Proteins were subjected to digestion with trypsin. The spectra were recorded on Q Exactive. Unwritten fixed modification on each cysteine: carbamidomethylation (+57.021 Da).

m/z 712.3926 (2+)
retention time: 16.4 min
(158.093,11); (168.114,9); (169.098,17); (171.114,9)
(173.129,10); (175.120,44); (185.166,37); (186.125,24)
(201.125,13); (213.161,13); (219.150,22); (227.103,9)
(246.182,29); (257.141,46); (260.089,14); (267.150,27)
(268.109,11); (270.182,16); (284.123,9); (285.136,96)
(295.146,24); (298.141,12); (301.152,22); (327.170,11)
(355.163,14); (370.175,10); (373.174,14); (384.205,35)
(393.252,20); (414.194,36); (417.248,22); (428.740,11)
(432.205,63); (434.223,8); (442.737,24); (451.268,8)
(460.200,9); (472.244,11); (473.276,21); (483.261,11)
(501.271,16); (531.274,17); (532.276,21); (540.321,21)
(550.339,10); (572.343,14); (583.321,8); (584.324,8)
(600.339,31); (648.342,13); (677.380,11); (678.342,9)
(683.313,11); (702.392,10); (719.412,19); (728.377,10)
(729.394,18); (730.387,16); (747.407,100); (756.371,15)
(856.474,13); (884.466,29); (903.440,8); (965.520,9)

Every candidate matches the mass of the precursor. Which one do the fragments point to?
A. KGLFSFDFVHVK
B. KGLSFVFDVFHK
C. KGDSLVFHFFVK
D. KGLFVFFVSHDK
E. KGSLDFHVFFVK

C, i.e. KGDSLVFHFFVK.

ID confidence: 99%
Peak identities:
- 168.114: b2-18
- 169.098: b2-17
- 186.125: b2
- 246.182: y2
- 260.089: internal-GDS
- 284.123: b3-17
- 301.152: b3
- 370.175: b4-18
- 373.174: internal-GDSL
- 384.205: internal-VFH
- 393.252: y3
- 432.205: internal-FHF
- 434.223: b8-17^2+
- 442.737: b8^2+
- 473.276: a5
- 483.261: b5-18
- 501.271: b5
- 531.274: internal-VFHF
- 540.321: y4
- 572.343: a6
- 600.339: b6
- 648.342: y11^2+
- 677.380: y5
- 719.412: a7
- 729.394: b7-18
- 730.387: b7-17
- 747.407: b7
- 856.474: a8
- 884.466: b8